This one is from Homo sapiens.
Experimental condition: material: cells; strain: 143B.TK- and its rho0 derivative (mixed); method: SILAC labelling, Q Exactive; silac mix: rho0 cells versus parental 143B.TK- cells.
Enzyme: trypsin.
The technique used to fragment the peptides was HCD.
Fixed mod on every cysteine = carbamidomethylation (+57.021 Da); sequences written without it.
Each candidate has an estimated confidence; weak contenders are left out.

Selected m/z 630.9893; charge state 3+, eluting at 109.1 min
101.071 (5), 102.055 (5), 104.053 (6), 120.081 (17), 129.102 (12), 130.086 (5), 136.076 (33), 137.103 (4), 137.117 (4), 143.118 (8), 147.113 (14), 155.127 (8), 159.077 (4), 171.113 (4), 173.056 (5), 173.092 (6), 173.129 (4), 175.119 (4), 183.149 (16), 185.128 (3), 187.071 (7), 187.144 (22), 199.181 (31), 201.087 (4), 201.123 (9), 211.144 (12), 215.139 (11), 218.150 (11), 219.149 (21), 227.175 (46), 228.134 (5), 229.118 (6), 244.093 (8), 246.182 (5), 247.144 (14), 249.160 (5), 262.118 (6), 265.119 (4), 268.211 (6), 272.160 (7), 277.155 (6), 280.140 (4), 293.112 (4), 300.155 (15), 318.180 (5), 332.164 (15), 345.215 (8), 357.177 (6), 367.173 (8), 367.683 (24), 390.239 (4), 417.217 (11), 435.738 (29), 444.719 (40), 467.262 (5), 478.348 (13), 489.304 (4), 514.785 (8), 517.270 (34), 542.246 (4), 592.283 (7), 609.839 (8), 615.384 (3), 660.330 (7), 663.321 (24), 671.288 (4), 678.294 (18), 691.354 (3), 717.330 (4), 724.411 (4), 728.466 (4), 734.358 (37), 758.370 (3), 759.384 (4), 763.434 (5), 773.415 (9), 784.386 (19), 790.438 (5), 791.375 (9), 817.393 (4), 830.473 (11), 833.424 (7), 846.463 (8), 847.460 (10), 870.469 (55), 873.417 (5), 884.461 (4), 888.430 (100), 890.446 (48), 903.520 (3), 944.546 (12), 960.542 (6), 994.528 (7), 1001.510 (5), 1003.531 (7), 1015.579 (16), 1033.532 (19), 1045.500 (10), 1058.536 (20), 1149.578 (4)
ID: [+43.0058]-HVSPAGAAVGIPLSEDEAK
Match confidence: 0.99
Alternatives: none in contention
Mass error: -1.2 ppm; Share of listed intensity explained: 38%; Backbone bonds with an ion: 12 of 18; From protein: Bifunctional purine biosynthesis protein ATIC (ATIC, P31939); Neutral mass: 1889.946 Da; Residues whose order the peaks leave open: H1-V2, P4-G6, S14-E17
Peak annotations:
- 888.430: y8
- 890.446: b10
- 444.719: y8(2+)
- 734.358: b8
- 367.683: b8(2+)
- 663.321: b7
- 1058.536: y10
- 678.294: y6
- 332.164: b7(2+)
- 147.113: y1
- 129.102: y1-H2O
- 218.150: y2
- 417.217: b9(2+)
- 791.375: y7
- 201.123: y2-NH3
- 367.173: b3
- 833.424: b9
- 592.283: b6
- 1003.531: b11
- 130.086: y1-NH3
- 1001.510: y9
- 467.262: int. PAGAAV
- 102.055: imm(E)
- 228.134: int. AVG
- 542.246: int. PLSED
- 280.140: b2
- 671.288: int. PLSEDE